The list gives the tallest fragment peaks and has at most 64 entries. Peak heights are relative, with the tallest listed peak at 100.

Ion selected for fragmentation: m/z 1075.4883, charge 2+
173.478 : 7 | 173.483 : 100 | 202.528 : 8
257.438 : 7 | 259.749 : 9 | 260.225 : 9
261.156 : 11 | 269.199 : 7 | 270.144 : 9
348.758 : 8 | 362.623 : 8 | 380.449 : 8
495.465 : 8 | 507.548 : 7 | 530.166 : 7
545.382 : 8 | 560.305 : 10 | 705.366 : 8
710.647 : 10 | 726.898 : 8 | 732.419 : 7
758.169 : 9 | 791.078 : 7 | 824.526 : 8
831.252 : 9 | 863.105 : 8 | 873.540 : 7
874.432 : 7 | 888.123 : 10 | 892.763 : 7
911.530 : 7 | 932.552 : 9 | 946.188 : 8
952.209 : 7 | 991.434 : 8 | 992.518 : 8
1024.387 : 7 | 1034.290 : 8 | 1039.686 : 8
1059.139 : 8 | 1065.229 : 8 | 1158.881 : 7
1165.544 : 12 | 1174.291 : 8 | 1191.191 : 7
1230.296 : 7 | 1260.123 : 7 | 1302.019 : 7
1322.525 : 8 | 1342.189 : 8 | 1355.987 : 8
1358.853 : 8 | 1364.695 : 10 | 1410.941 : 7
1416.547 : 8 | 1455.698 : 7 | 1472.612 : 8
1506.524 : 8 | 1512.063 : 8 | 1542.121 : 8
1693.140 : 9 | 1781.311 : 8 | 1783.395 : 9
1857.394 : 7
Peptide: SSISGQDFYGAYDAQDLANK
Confidence: toss-up
Interpreted peaks:
- 261.156: y2
- 270.144: b3-H2O
- 560.305: y5
- 874.432: y8
- 1165.544: y11

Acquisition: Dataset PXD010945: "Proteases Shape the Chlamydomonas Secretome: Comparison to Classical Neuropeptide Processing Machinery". Sample: Chlamydomonas reinhardtii. Digested with trypsin. MS2 spectra: HCD, acquired on Orbitrap Fusion.